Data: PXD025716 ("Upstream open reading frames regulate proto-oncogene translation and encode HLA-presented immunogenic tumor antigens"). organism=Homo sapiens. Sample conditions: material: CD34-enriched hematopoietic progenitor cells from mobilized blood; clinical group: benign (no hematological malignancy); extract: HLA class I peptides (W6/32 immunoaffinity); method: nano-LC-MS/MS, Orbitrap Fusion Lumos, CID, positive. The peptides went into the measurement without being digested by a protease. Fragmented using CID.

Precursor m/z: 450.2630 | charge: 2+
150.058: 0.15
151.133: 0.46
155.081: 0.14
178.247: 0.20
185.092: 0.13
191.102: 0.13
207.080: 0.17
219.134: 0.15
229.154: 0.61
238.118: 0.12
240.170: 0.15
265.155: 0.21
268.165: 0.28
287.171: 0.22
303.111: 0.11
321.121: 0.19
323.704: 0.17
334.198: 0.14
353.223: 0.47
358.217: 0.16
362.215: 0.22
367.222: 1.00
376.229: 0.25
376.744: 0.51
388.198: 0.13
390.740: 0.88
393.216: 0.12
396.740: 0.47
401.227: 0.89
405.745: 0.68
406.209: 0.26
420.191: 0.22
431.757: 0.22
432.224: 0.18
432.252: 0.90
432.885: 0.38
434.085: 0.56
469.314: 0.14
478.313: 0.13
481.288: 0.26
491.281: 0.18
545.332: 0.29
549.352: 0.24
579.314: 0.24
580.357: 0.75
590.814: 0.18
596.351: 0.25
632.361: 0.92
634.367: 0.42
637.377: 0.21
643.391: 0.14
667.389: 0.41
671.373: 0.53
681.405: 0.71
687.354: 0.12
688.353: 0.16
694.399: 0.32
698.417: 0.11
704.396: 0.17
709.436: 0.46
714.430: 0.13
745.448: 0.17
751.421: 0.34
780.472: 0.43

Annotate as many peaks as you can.
mz,ion
229.154,y2
545.332,y5
632.361,y6
745.448,y7
155.081,b2
268.165,b3
671.373,b7
240.170,a3

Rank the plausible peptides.
GPISTSKPL
Certainty: secure

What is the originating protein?
Cytospin-A (SPECC1L, Q69YQ0), residues 890 to 898.

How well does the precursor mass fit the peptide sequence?
Calculated m/z: 450.2635; error: -1.0 ppm.

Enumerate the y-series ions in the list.
y2, y5, y6 and y7.

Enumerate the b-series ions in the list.
b2, b3 and b7.